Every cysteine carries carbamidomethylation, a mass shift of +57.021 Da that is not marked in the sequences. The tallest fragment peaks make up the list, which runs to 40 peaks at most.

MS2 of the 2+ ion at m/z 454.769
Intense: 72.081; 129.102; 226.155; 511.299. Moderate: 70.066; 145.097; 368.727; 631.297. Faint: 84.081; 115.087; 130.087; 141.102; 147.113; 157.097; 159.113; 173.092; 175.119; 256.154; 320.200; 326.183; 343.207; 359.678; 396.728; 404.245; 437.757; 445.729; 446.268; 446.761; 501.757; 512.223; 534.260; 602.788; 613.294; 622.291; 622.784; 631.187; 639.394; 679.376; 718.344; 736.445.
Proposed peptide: TAPKPAPAR
Posterior probability: 0.99
Modifications: none; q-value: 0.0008
Ions assigned: y5 at 511.299; int(PK) at 226.155; y7(2+) at 368.727; immonium P at 70.066; a2 at 145.097; y1 at 175.119; immonium K-NH3 at 84.081; y7 at 736.445; b2 at 173.092; y8(2+) at 404.245; y6(2+) at 320.200; y5(2+) at 256.154; y3-NH3 at 326.183; y6 at 639.394; y3 at 343.207

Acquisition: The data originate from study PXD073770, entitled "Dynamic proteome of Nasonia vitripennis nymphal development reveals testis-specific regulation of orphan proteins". The material is from Nasonia vitripennis. The digestion used trypsin. The experiment used Q Exactive HF as its mass spectrometer.